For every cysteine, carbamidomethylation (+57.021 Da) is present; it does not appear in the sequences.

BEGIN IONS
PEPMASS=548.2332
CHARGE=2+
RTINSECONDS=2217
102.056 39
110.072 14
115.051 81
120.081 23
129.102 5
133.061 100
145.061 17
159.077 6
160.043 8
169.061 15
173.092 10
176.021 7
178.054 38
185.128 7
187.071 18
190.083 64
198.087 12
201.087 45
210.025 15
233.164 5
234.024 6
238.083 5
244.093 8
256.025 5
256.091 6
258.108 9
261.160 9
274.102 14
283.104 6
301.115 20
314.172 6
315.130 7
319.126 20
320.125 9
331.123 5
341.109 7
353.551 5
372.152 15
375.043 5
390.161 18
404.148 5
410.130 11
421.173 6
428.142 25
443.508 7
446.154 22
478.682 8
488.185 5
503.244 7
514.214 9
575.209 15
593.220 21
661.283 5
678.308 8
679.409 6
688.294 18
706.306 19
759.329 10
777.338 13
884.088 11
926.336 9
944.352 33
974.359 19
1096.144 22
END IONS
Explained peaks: y2 at 133.06; y3 at 190.08; y4 at 319.13; y5 at 390.16; y6 at 503.24; b2 at 145.06; b3 at 274.10; b4 at 331.12; b5 at 446.15; b6 at 593.22; b7 at 706.31; b8 at 777.34; y2-H2O at 115.05; y4-H2O at 301.12; y5-H2O at 372.15; b3-H2O at 256.09; b5-H2O at 428.14; b6-H2O at 575.21; b7-H2O at 688.29; b8-H2O at 759.33; a7 at 678.31; internal GE-CO at 159.08; internal GE-H2O at 169.06; internal AE-CO at 173.09; internal LA at 185.13; internal GE at 187.07; internal AE at 201.09; internal FL-CO at 233.16; internal GEG at 244.09; internal AEG at 258.11; internal FL at 261.16; internal LAE at 314.17; internal AEGG at 315.13; internal GDF at 320.13; immonium E at 102.06; immonium F at 120.08
Assignment: SGEGDFLAEGGG (near certain)
Modified residues: none | Formula: C45H66N12O20 | Precursor mass error: +0.2 ppm | Matched intensity: 71% | Backbone bonds with an ion: 9 of 11 | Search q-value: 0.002 | Species: Homo sapiens | Stretches of unproven order: S1-G2

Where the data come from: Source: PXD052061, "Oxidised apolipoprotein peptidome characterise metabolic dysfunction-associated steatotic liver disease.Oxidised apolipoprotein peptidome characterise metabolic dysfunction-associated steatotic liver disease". Organism of origin: Homo sapiens. Sample details: material: serum. Data were acquired on peptides that had not been treated with a protease. Mass spectrometer used: Q Exactive.